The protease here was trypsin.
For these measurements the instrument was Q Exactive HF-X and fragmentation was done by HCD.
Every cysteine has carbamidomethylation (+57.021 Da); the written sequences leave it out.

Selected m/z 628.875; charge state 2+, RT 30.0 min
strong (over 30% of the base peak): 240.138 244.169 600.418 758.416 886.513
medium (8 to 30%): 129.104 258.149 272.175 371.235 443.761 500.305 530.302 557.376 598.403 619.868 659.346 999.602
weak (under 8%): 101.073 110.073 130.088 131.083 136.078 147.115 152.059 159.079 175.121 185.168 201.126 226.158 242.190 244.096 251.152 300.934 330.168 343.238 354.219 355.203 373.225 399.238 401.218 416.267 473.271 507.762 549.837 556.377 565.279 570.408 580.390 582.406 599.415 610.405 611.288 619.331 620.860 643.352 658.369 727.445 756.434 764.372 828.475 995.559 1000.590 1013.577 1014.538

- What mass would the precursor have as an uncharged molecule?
  By the relation M = (m/z − 1.00728) × 2, M is 1255.735 Da.

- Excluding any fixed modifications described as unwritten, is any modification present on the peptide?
  Nope.

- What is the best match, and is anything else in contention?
  1. GTVIKVEGTQPK [secure, 99%]

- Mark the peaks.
  - imm(Q), 101.073
- y1-H2O, 129.104
- y1-NH3, 130.088
- a2, 131.083
- y1, 147.115
- b2, 159.079
- internal TV, 201.126
- y2-H2O, 226.158
- b3-H2O, 240.138
- internal IK, 242.190
- y2, 244.169
- b3, 258.149
- a4, 343.238
- y3-H2O, 354.219
- y3-NH3, 355.203
- b4, 371.235
- y8^2, 443.761
- y9^2, 500.305
- y5, 530.302
- y10^2, 549.837
- a6, 570.408
- b6-H2O, 580.390
- b6, 598.403
- prec-H2O^2, 619.868
- y6, 659.346
- b7, 727.445
- y7, 758.416
- y8, 886.513
- b10-H2O, 995.559
- y9, 999.602
- b10, 1013.577

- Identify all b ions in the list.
  b2, b3, b4, b6, b7 and b10.

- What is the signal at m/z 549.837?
  The identity of the m/z 549.837 peak is y10^2: the last 10 residues (VIKVEGTQPK), charge 2+.